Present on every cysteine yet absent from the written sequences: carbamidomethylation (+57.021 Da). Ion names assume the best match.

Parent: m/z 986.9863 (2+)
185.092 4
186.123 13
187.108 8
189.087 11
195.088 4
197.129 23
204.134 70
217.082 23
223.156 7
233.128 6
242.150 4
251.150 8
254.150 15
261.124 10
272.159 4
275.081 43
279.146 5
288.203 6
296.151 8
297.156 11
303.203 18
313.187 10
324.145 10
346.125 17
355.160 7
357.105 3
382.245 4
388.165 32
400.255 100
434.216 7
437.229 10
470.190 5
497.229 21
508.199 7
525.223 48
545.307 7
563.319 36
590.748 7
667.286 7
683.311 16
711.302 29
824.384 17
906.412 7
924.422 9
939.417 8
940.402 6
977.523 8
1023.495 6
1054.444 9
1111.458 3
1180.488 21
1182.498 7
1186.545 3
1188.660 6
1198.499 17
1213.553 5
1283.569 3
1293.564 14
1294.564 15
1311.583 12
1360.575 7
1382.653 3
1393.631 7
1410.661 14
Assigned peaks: y2-18 at 186.12; y2-17 at 187.11; int(PV) at 197.13; y2 at 204.13; int(LH-28) at 223.16; int(YP-28) at 233.13; int(LH) at 251.15; int(PVG) at 254.15; int(YP) at 261.12; b2 at 275.08; int(HW-28) at 296.15; y3 at 303.20; int(HW) at 324.15; y4-18 at 382.25; b3 at 388.17; y4 at 400.26; int(LHW) at 437.23; a4 at 497.23; b4-17 at 508.20; b4 at 525.22; y5 at 563.32; b10-18^2 at 590.75; a5 at 683.31; b5 at 711.30; b6 at 824.38; b7 at 939.42; b8 at 1054.44; b9 at 1111.46; b10-18 at 1180.49; b10 at 1198.50; b11-18 at 1293.56; b11-17 at 1294.56; b11 at 1311.58; a12 at 1382.65; b12-17 at 1393.63; b12 at 1410.66
Proposed sequence: NCLHWLDDGSLVYPVGK - very strong
Modifications: only the fixed ones
Calculated mass: 1971.9513 Da
Share of listed intensity explained: 77%
Bond coverage: 14 of 16
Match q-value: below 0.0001
Protein: Uncharacterized protein (LMXM_27_2170, E9AZC3)
Location: 21-37
Species: Leishmania mexicana
Observed mass: 1971.958 Da
Stretches of unproven order: N1-C2, G16-K17

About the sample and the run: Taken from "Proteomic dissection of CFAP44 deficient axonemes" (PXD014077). The material is from Leishmania mexicana MHOM/GT/2001/U1103. Experimental condition: strain: MHOM/GT/2001/U1103 Cas9 T7; material: flagellar skeletons (axonemes) of promastigotes; genotype: parental (Cas9 T7); extract: detergent- and salt-insoluble flagellar skeleton fraction. Proteins were subjected to digestion with trypsin. Instrument: Q Exactive; fragmentation: HCD.